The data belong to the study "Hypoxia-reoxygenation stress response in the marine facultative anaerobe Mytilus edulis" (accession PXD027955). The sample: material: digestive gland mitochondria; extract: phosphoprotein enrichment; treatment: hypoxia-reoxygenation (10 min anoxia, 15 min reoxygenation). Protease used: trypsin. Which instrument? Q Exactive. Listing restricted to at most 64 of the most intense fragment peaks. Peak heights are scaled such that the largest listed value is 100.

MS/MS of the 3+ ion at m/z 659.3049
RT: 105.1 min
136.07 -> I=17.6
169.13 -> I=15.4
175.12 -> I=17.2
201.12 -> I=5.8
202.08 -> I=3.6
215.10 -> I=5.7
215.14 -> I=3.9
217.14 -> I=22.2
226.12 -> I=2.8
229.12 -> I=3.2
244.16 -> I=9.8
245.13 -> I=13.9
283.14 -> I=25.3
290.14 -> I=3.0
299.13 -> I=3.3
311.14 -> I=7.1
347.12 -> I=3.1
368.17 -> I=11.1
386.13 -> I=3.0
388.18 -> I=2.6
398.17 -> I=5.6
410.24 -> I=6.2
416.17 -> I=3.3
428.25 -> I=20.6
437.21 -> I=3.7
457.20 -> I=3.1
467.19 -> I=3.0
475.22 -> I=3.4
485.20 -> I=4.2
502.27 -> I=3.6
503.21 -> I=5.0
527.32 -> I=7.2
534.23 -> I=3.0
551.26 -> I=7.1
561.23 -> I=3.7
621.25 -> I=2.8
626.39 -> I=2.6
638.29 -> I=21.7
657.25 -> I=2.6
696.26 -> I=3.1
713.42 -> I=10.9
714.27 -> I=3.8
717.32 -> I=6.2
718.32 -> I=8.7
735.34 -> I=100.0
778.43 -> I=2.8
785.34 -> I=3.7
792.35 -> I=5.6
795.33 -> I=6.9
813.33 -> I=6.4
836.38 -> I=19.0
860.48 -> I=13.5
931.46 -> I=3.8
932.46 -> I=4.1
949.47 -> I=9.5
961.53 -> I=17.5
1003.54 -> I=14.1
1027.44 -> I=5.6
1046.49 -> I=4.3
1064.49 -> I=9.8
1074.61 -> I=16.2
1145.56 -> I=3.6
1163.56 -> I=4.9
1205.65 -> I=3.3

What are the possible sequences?
1. FYSSGDGVVDLTPSNFDR | almost certain, 99%

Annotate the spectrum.
175.12 (y1), 290.14 (y2), 437.21 (y3), 551.26 (y4), 638.29 (y5), 735.34 (y6), 368.17 (y6²⁺), 836.38 (y7), 949.47 (y8), 1064.49 (y9), 1163.56 (y10), 311.14 (b2), 398.17 (b3), 485.20 (b4), 657.25 (b6), 714.27 (b7), 813.33 (b8), 1027.44 (b10), 534.23 (y4-NH3), 621.25 (y5-NH3), 717.32 (y6-H2O), 718.32 (y6-NH3), 931.46 (y8-H2O), 1046.49 (y9-H2O), 1145.56 (y10-H2O), 467.19 (b4-H2O), 696.26 (b7-H2O), 795.33 (b8-H2O), 283.14 (a2), 457.20 (a4), 201.12 (DL-CO internal), 202.08 (SN internal), 215.10 (VD internal), 215.14 (LT internal), 229.12 (DL internal), 299.13 (PSN internal), 347.12 (SSGD internal), 561.23 (PSNFD internal), 136.07 (imm. Y), 932.46 (y8-H2O isotope)